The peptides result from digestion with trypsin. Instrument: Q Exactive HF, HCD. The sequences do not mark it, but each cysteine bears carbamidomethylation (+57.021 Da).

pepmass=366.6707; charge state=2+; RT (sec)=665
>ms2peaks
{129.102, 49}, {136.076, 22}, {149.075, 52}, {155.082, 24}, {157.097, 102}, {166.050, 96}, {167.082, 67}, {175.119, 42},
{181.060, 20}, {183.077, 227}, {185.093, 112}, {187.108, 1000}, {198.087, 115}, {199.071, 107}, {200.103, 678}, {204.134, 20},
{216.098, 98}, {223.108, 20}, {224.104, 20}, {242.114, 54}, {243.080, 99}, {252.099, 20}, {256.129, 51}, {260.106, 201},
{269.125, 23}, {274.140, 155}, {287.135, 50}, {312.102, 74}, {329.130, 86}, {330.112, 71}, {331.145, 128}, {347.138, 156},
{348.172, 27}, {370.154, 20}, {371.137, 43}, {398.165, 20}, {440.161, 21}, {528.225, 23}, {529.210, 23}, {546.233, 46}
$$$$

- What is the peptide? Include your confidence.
  AQMQSPA
Estimated confidence: fairly confident

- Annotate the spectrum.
  187.108 [y2], 274.140 [y3], 200.103 [b2], 331.145 [b3], 546.233 [b5], 256.129 [y3-18], 183.077 [b2-17], 528.225 [b5-18], 529.210 [b5-17], 157.097 [internal-SP-28], 167.082 [internal-SP-18], 185.093 [internal-SP], 198.087 [internal-QS-18], 216.098 [internal-QS], 260.106 [internal-QM], 329.130 [internal-MQS-18], 347.138 [internal-MQS]

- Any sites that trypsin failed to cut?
  No, none.

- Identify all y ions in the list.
  y2 and y3.

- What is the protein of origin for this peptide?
  Plasma kallikrein (KLKB1, P03952), residues 632 to 638.

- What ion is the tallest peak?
  The peak at m/z 187.108 belongs to y2, i.e. the last 2 residues (PA), charge 1+.